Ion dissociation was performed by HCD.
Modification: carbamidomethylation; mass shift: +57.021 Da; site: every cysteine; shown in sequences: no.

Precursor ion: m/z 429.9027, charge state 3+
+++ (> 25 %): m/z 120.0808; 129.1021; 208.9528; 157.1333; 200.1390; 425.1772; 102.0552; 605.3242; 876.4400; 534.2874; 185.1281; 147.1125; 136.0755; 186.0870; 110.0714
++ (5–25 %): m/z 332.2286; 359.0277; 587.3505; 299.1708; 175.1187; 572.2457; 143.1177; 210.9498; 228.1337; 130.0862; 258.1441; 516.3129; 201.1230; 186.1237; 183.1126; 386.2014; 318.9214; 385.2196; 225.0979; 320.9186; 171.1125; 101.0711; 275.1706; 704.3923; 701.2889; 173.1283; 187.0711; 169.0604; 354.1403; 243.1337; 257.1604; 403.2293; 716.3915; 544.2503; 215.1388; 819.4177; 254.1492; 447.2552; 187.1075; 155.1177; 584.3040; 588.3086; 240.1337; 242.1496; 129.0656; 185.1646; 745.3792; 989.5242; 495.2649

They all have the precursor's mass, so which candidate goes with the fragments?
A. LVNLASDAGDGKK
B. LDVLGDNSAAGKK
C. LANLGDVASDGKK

It is C, LANLGDVASDGKK. b and y ions that find a matching peak: 3 for A, 2 for B and 13 for C.

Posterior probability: 0.99
Peak assignments: y1-H2O (129.1021); y1-NH3 (130.0862); y1 (147.1125); a2 (157.1333); b2 (185.1281); VAS-H2O internal (240.1337); VAS internal (258.1441); b3 (299.1708); y3 (332.2286); y4 (447.2552); y10²⁺ (495.2649); y5 (534.2874); b6 (584.3040); y6 (605.3242); y7 (704.3923); y8 (819.4177); y9 (876.4400); y10 (989.5242)